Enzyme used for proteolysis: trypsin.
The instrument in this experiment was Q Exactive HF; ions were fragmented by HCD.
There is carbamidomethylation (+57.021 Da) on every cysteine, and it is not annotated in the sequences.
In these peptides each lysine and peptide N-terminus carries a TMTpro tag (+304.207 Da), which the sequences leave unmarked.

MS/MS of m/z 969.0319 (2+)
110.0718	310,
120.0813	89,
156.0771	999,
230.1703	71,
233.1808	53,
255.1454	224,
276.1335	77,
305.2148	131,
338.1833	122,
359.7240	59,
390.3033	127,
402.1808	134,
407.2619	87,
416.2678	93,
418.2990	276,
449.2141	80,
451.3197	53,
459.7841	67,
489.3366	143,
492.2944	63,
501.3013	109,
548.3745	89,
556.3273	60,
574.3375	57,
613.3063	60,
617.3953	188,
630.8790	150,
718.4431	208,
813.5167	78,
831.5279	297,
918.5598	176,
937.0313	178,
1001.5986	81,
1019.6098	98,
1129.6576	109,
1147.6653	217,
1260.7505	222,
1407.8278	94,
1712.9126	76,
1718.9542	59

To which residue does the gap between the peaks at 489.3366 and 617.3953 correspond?
Gap 128.0587: glutamine (Q), residue mass 128.0586.

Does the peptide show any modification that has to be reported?
Yes. Modification(s): oxidation on M12.

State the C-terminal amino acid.
H (histidine).

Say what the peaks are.
y_1 at 156.0771; imm. H at 110.0718; b_5 at 831.5279; b_1 at 418.2990; y_2 at 255.1454; b_9 at 1260.7505; b_8 at 1147.6653; b_4 at 718.4431; b_3 at 617.3953; precursor-CH4SO++ at 937.0313; b_6 at 918.5598; b_2 at 489.3366; y_3 at 402.1808; whole tag at 305.2148; a_1 at 390.3033; y_3-CH4SO at 338.1833; b_8-H2O at 1129.6576; b_7 at 1019.6098; b_10 at 1407.8278; imm. F at 120.0813; b_7-H2O at 1001.5986; b_5-H2O at 813.5167; internal FQ at 276.1335; y_5-CH4SO at 613.3063

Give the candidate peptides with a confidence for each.
LAQTLSTQLFQM[Oxidation]VH
Estimated probability: 99%

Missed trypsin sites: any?
Missed sites: 0.

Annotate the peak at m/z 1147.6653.
m/z 1147.6653 represents b_8, namely the first 8 residues (LAQTLSTQ), charge 1+.

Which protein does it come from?
Arfaptin-1 (ARFIP1, P53367), residues 178 to 191.